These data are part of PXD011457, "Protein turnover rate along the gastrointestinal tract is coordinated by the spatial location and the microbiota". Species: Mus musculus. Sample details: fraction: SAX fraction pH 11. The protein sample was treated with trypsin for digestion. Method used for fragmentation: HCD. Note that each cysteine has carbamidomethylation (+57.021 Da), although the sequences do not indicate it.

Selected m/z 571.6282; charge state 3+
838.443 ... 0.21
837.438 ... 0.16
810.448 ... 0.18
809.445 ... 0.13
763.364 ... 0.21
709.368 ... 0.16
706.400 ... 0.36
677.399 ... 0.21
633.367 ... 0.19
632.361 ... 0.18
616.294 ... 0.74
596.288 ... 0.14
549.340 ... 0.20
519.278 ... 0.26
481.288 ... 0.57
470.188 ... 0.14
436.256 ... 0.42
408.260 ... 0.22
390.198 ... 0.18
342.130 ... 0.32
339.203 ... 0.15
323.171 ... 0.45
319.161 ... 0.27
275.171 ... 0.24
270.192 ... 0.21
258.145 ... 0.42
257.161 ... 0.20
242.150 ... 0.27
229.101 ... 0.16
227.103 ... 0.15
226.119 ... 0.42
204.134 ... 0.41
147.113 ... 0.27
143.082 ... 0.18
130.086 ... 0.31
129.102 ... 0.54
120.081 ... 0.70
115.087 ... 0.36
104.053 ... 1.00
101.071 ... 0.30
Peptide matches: {"AAMPPQIIQFPEDQK": "near certain, 99%"}
Modified residues: none | Monoisotopic mass: 1711.8603 Da | Share of listed intensity explained: 72% | Cleavages seen: 8 of 14 | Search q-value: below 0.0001 | Species: Mus musculus | Measured neutral mass: 1711.863 Da | Residues the ladder does not order: M3-Q6, I8-Q9, P11-E12
Peak labels:
838.443 ... 0.21 (unassigned)
837.438 ... 0.16 (unassigned)
810.448 ... 0.18 (unassigned)
809.445 ... 0.13 (unassigned)
763.364 ... 0.21 (y(6))
709.368 ... 0.16 (b(7))
706.400 ... 0.36 (unassigned)
677.399 ... 0.21 (int PPQIIQ)
633.367 ... 0.19 (unassigned)
632.361 ... 0.18 (unassigned)
616.294 ... 0.74 (y(5))
596.288 ... 0.14 (b(6))
549.340 ... 0.20 (int PPQII)
519.278 ... 0.26 (unassigned)
481.288 ... 0.57 (unassigned)
470.188 ... 0.14 (int PEDQ)
436.256 ... 0.42 (int PPQI)
408.260 ... 0.22 (unassigned)
390.198 ... 0.18 (y(3))
342.130 ... 0.32 (int PED)
339.203 ... 0.15 (int PQI)
323.171 ... 0.45 (int PPQ)
319.161 ... 0.27 (unassigned)
275.171 ... 0.24 (y(2))
270.192 ... 0.21 (unassigned)
258.145 ... 0.42 (y(2)-NH3)
257.161 ... 0.20 (y(2)-H2O)
242.150 ... 0.27 (int QI)
229.101 ... 0.16 (int MP)
227.103 ... 0.15 (int PE)
226.119 ... 0.42 (int PQ)
204.134 ... 0.41 (unassigned)
147.113 ... 0.27 (y(1))
143.082 ... 0.18 (b(2))
130.086 ... 0.31 (y(1)-NH3)
129.102 ... 0.54 (y(1)-H2O)
120.081 ... 0.70 (imm(F))
115.087 ... 0.36 (a(2))
104.053 ... 1.00 (imm(M))
101.071 ... 0.30 (imm(Q))